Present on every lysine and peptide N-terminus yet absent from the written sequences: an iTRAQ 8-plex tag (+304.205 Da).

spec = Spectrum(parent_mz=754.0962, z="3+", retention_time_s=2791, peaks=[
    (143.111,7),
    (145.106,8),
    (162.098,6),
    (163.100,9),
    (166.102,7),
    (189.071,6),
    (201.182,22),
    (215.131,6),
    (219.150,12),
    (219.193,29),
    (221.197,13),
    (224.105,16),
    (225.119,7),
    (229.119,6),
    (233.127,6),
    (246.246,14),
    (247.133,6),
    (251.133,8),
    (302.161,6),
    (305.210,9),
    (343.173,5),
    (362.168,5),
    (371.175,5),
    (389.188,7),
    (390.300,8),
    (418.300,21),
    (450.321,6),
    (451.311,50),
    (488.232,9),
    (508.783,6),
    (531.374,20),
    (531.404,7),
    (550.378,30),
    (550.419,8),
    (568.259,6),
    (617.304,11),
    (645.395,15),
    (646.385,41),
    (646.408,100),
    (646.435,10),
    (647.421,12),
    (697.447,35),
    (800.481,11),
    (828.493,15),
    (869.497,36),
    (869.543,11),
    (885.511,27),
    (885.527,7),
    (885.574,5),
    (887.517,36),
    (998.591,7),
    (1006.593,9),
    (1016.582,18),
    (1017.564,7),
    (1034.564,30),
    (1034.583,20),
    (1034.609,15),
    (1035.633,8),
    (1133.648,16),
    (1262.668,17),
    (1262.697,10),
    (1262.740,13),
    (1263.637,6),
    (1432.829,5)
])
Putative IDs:
  LLDPGSFVEIGMFVK, probability 99%
Modified residues: only the fixed ones
Chemical formula: C92[13C]14H170N22[15N]2O27S
Calculated monoisotopic mass: 2259.2798 Da
Backbone bonds with an ion: 13 of 14
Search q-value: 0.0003
Taxon: Thermococcus eurythermalis
Neutral mass: 2259.267 Da
Fragment assignments:
646.408: b3
451.311: y1
887.517: b6
869.497: b6-H2O
697.447: y3
550.378: y2
885.511: y5
418.300: b1
531.374: b2
1034.583: b7
1016.582: b7-H2O
1133.648: b8
828.493: y4
800.481: b5
1262.697: b9
305.210: tag ion
390.300: a1
998.591: y6
189.071: GM internal
229.119: LD internal

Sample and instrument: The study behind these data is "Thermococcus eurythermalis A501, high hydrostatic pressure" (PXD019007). The specimen is from Thermococcus eurythermalis. Recorded for this sample: strain: A501; material: cells; medium: Thermococcales rich medium; genome: CP008887-CP008888. The peptides come from proteins digested with trypsin. Instrument for these spectra: TripleTOF 5600.